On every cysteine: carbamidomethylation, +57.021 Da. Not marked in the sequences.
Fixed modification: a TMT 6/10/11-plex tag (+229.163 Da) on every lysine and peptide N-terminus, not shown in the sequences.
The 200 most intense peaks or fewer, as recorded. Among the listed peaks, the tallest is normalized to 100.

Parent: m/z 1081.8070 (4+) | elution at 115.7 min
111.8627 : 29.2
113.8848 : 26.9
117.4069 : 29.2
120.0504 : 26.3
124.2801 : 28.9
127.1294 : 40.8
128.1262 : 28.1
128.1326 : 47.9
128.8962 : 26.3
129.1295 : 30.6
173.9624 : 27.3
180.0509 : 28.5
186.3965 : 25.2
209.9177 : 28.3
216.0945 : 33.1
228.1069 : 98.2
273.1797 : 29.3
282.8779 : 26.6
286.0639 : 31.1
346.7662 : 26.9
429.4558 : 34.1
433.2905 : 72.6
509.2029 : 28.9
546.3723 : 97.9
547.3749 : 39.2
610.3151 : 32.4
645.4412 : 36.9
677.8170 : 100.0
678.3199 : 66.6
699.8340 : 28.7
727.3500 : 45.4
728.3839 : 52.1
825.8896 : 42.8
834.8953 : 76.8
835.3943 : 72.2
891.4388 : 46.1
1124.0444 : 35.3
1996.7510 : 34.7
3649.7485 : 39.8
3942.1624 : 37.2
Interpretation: M[+15.9949]IHTPDADLDVTNILQADEPTTLATNTLDLNSVLGK (0.60)
Measured neutral mass: 4323.199 Da
Identified fragments:
433.2905 → y2
546.3723 → y3
645.4412 → y4
728.3839 → b4
677.8170 → b10^2
727.3500 → b11^2
834.8953 → b13^2
891.4388 → b14^2
825.8896 → b13-H2O^2
216.0945 → int. TN
127.1294 → reporter
128.1262 → reporter
128.1326 → reporter
129.1295 → reporter
547.3749 → y3 iso1
678.3199 → b10^2 iso1
835.3943 → b13^2 iso1

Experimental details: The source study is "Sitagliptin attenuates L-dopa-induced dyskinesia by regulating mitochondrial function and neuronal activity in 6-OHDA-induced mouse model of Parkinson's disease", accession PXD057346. Sampled organism(s): Mus musculus. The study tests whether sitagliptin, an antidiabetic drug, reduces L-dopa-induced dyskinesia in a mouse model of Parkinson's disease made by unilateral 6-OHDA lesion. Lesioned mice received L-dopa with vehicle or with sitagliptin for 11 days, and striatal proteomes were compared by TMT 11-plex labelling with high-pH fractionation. Sample details: run type: fraction series; material: striatum; mixed conditions: vehicle + L-dopa and sitagliptin + L-dopa; fraction: fraction 05. Digested with trypsin. Setup: Orbitrap Exploris 240, HCD.